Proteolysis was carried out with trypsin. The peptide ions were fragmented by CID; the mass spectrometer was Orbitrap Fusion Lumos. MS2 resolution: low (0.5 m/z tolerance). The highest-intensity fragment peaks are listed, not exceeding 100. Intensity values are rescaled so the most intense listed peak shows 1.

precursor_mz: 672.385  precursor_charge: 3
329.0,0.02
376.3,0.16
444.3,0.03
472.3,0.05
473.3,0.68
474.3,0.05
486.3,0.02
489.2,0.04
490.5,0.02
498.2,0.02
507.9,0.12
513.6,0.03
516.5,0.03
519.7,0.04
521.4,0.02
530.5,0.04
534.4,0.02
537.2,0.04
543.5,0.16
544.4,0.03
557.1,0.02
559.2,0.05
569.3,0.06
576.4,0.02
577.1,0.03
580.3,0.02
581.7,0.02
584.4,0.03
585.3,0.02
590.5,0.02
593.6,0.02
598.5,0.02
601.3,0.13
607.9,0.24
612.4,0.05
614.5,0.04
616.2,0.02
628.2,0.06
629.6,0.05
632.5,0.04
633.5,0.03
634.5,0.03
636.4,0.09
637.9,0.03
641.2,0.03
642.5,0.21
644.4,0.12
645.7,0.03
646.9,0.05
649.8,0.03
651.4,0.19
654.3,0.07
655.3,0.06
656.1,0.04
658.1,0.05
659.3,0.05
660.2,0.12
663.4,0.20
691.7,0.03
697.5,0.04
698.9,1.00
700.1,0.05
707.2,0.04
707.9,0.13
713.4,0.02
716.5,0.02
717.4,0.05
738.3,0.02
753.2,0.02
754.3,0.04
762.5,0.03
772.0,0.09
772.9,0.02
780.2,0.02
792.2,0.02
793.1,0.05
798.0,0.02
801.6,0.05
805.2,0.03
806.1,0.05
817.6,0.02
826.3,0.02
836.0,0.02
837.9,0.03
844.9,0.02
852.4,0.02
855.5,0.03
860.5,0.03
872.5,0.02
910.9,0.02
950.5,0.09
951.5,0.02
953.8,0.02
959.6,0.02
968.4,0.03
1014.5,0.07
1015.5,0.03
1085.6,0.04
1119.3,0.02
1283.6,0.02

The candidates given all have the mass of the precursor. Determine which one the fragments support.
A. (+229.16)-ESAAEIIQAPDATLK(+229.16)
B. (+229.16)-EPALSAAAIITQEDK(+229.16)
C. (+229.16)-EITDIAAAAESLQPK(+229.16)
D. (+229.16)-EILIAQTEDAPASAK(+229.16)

(+229.16)-EITDIAAAAESLQPK(+229.16) (C).

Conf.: 99%
Assigned peaks: {"y1": 376.3, "a2": 444.3, "y2": 473.3, "y2 iso1": 474.3, "b8(2+)": 507.9, "b9(2+)": 543.5, "y3": 601.3, "y10(2+) or b10(2+)": 607.9, "b11-H2O(2+)": 642.5, "b11(2+)": 651.4, "b12-H2O(2+)": 698.9, "b12(2+)": 707.9, "b13(2+)": 772.0, "b6": 872.5, "b8": 1014.5, "b8 iso1": 1015.5, "b9": 1085.6}